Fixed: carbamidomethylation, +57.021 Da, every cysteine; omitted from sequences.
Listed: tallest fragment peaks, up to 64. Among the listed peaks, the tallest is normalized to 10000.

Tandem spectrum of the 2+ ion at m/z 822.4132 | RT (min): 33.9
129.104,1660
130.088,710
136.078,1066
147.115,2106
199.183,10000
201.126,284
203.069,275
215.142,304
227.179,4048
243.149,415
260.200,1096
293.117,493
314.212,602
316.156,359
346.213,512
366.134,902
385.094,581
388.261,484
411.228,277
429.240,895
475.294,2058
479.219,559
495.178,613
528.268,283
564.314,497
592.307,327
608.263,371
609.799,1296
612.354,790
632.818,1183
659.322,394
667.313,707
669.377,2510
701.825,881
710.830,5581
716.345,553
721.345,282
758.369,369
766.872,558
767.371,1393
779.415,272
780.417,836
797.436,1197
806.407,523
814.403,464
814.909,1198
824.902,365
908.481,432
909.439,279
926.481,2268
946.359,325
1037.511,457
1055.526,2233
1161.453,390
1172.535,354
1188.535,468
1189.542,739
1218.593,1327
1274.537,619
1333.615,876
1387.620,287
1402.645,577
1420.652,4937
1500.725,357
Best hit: ITNKDETYFADAQK (low, 60%)
Precursor neutral mass: 1642.812 Da
Peak annotations:
mz,ion
130.088,y1-NH3
136.078,Y immonium
147.115,y1
215.142,b2
346.213,y3

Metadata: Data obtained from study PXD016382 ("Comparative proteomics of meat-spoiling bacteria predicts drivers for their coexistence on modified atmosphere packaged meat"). The enzyme used for digestion was trypsin. The measurements used Q Exactive HF-X as the mass spectrometer and HCD for fragmentation.